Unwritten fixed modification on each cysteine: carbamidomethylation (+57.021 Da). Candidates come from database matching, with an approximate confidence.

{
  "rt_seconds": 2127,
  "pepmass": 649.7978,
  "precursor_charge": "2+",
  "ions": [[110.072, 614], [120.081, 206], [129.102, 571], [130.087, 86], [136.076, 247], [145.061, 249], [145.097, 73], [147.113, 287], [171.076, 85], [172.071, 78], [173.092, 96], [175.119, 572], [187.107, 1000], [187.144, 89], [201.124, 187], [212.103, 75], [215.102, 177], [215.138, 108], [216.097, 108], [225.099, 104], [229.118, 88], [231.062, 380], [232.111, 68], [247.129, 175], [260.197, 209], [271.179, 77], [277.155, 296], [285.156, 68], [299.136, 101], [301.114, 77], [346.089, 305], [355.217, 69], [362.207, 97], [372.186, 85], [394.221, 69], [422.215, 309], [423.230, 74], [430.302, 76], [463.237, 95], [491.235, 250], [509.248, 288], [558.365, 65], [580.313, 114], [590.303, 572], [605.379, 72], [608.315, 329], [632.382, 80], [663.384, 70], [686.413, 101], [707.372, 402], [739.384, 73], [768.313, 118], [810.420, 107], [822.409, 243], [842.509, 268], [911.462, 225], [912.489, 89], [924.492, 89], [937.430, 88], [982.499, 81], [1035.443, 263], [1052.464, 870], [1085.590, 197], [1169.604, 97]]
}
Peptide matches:
1) NGLHSVVDDDLD, near certain
Precursor mass error: +1.9 ppm
Matched intensity: 36%
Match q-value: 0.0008
Source protein: Extracellular serine/threonine protein kinase FAM20C (FAM20C, Q8IXL6)
Organism: Homo sapiens
Specificity: one end was not made by the enzyme
Order taken from the database: N1-G2, V7-D8, L11-D12
Annotated peaks: 110.072 (imm H) | 172.071 (b2) | 229.118 (y2-H2O) | 247.129 (y2) | 285.156 (b3) | 346.089 (internal DDD) | 394.221 (a4) | 422.215 (b4) | 491.235 (b5-H2O) | 509.248 (b5) | 590.303 (b6-H2O) | 608.315 (b6) | 822.409 (b8) | 937.430 (b9) | 1035.443 (b10-NH3) | 1052.464 (b10)

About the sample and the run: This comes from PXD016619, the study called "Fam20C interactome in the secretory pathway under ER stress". Organism(s): Homo sapiens. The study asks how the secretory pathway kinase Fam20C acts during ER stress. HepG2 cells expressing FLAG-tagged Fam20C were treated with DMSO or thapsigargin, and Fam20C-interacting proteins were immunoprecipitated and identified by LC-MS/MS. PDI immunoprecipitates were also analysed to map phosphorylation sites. Sample details: strain: HepG2; material: cells; genotype: FLAG-tagged Fam20C overexpression; extract: anti-FLAG immunoprecipitation, in-gel digest. Enzyme: trypsin. Instrument = Q Exactive; fragmentation = HCD.